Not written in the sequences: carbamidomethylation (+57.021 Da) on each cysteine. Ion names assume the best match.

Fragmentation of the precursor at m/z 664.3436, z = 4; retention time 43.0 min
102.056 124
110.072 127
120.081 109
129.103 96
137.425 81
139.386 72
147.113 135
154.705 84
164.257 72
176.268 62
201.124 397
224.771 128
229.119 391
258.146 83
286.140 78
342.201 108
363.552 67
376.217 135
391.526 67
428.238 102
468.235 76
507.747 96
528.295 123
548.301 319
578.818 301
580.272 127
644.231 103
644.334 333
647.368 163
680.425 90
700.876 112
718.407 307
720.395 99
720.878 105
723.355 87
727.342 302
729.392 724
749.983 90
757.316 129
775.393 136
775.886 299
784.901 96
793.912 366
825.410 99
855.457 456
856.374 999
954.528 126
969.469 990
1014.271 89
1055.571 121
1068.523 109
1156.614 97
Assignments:
147.11 → y1
376.22 → y3
548.30 → y5
647.37 → y6
718.41 → y7
855.46 → y8
428.24 → y8^2
954.53 → y9
1055.57 → y10
528.30 → y10^2
1156.61 → y11
578.82 → y11^2
644.33 → y12^2
700.88 → y13^2
729.39 → y14^2
793.91 → y15^2
580.27 → b5
727.34 → b6
856.37 → b7
969.47 → b8
1068.52 → b9
129.10 → y1-H2O
258.15 → y2-NH3
720.40 → y14-H2O^2
720.88 → y14-NH3^2
784.90 → y15-H2O^2
201.12 → TV internal
229.12 → VE internal
286.14 → VEG internal
342.20 → EIV internal
102.06 → E immonium
110.07 → H immonium
120.08 → F immonium
Top hit: VIHDN(+0.98)FEIVEGLMTTVHAVTATQK [probable, 95%]
Modifications: deamidation on N5 | Monoisotopic mass: 2653.3422 Da | Precursor mass error: +1.2 ppm | Measured neutral mass: 2653.345 Da | Order not fixed by the main ion series: V1-N5, T20-A21, T22-Q23

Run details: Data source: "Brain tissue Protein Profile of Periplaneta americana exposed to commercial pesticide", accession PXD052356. The analysed material came from Periplaneta americana. Sample conditions: material: brain tissue; treatment: commercial pesticide (Laxman Rekha). Proteins were proteolysed with trypsin. Measured on Q Exactive (HCD).